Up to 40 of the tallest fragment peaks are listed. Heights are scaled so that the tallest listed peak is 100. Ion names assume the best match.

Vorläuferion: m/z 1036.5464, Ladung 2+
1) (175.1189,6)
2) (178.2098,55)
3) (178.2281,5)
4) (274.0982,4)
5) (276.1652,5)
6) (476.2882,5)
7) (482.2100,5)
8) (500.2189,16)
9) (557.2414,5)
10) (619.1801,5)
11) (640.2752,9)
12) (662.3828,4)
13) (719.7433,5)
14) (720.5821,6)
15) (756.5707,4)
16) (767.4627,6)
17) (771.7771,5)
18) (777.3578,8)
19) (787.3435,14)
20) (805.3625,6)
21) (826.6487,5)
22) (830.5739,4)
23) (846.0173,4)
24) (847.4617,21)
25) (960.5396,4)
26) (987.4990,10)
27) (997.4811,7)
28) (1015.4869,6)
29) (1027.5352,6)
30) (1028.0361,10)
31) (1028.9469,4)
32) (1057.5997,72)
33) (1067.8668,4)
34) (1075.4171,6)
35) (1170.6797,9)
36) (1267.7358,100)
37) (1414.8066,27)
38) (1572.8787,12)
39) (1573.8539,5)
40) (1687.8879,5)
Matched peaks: {"175.1189": "y1 +R", "276.1652": "y2 +T", "476.2882": "y4 +TV", "662.3828": "y6 +SV", "847.4617": "y8 +GQ", "960.5396": "y9 +I", "1057.5997": "y10 +P", "1170.6797": "y11 +L", "1267.7358": "y12 +P", "1414.8066": "y13 +F", "1572.8787": "y15 +GT", "1687.8879": "y16 +D", "500.2189": "b4", "557.2414": "b5 +G", "805.3625": "b7 +TF", "1015.4869": "b9 +PL", "482.2100": "b4-H2O", "640.2752": "b6-H2O", "787.3435": "b7-H2O", "997.4811": "b9-H2O", "777.3578": "a7", "987.4990": "a9", "1027.5352": "p-H2O 2+", "1028.0361": "p-NH3 2+"}
Candidates, best first:
1. C[+39.9949]LKDGTFPLPIGQSVTVTR: 0.70
2. other: 0.30

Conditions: Sample species: Macaca mulatta. The sample: material: depleted plasma; health: cortical injury of primary motor cortex; time: 14 days after injury (before second infusion). The digestion used trypsin. Instrument used: Orbitrap Fusion Lumos. Fragmentation used: HCD.